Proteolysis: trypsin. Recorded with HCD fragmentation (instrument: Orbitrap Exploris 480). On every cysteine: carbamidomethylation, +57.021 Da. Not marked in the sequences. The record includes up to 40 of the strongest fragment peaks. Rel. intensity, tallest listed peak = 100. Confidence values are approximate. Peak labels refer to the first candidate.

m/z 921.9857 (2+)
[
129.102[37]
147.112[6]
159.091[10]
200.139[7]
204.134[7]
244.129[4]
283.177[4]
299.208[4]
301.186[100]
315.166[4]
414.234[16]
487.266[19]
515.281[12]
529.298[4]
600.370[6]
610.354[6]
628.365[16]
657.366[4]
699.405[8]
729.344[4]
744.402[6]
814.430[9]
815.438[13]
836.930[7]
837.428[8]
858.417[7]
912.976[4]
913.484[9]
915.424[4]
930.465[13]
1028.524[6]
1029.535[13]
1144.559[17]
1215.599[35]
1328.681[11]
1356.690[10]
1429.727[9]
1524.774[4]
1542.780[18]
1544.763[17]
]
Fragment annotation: y1 +K at 147.112, y2 +G at 204.134, y3 +P at 301.186, y4 +W at 487.266, y6 +GL at 657.366, y7 +S at 744.402, y8 +A at 815.438, y9 +D at 930.465, y10 +V at 1029.535, y11 +D at 1144.559, y12 +A at 1215.599, y13 +I at 1328.681, y14 +T at 1429.727, y15 +D at 1544.763, y16^2 +K at 836.930, b3 +VAK at 299.208, b4 +D at 414.234, b5 +T at 515.281, b6 +I at 628.365, b7 +A at 699.405, b8 +D at 814.430, b10 +VD at 1028.524, b14 at 1356.690, b15 +W at 1542.780, y1-H2O at 129.102, y3-H2O at 283.177, b6-H2O at 610.354, b15-H2O at 1524.774, a6 at 600.370, precursor-H2O^2 at 912.976, internal-AK at 200.139, internal-KD at 244.129, internal-AKD at 315.166, imm W at 159.091, y16^2 M+1 at 837.428
Putative peptide: VAKDTIADVDASGLWPGK, almost certain, 99%
Molecular formula: C82H131N21O27; Monoisotopic mass: 1841.9523 Da; Precursor mass error: +2.5 ppm; Matched intensity: 94%; Backbone bonds with an ion: 15 of 17; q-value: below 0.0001; Stretches of unproven order: V1-A2, G13-L14